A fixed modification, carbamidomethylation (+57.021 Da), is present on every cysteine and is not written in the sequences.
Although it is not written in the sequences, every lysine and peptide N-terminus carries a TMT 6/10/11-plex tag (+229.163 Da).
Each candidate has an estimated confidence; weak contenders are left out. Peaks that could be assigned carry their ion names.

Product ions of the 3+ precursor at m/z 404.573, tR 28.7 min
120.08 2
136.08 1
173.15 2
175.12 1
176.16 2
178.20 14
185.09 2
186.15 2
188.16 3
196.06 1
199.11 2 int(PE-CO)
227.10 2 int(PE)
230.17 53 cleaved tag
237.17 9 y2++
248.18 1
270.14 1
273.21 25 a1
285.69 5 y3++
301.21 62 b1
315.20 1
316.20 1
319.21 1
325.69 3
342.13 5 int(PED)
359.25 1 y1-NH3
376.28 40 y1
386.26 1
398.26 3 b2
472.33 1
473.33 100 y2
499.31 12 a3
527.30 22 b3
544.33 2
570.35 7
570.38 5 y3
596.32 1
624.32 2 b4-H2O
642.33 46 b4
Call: APEDPPK
Probability correct: 0.98
Mods: only the fixed ones
Elemental formula: C49[13C]8H92N10[15N]2O16
Matched intensity: 88%
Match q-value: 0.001
Protein: Small ribosomal subunit protein mS31 (Mrps31, Q61733)
Protein positions: 128-134
Residues the ladder does not order: none

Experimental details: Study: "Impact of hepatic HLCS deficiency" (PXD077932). The biological source of the sample is Mus musculus. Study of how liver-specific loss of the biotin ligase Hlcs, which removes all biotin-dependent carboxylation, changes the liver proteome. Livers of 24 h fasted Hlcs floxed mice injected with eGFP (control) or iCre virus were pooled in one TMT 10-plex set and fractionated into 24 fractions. Sample conditions: run type: fraction series; material: liver; genotype: Hlcs floxed; time: 24 h fasted; tmt mix: eGFP-injected control and iCre-injected Hlcs liver knockout; fraction: 21. Protein digestion was performed with trypsin. Precursors were fragmented using HCD; instrument: Orbitrap Fusion Lumos.